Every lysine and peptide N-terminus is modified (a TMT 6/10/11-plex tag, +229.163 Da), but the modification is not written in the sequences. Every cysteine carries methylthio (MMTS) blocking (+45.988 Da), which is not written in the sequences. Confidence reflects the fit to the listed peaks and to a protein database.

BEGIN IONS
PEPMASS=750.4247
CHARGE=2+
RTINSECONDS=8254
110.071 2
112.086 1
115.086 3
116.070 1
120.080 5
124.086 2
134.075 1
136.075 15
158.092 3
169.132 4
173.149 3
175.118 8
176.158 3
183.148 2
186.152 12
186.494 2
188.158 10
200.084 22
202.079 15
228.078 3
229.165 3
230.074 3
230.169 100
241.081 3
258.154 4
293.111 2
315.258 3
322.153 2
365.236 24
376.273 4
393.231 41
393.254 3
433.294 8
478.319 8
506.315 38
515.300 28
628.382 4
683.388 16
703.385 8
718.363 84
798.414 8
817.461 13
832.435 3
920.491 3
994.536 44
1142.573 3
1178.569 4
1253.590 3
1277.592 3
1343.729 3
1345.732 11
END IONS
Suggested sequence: YIPVDSYGK
Chance of being right: 0.99
Alternatives: nothing close
Molecular formula: C65[13C]8H112N12[15N]2O19; Share of listed intensity explained: 53%; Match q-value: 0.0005; Neutral mass: 1498.835 Da
Annotated peaks:
y1 +K	376.273
y2 +G	433.294
y4 +SY	683.388
y5 +D	798.414
y7 +PV	994.536
b1 +Y	393.231
b2 +I	506.315
b5 +PVD	817.461
a1	365.236
a2	478.319
Y immonium	136.075
cleaved tag	230.169
Probably co-isolated: LGDLYEEEM[Oxidation]R (2+), giving y1 175.118, y2 322.153, b3 515.300, b4 628.382, b6 920.491, b8 1178.569

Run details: Species listed for the study: Mus musculus and Rattus norvegicus. enzyme=trypsin. Instrument: Q Exactive HF.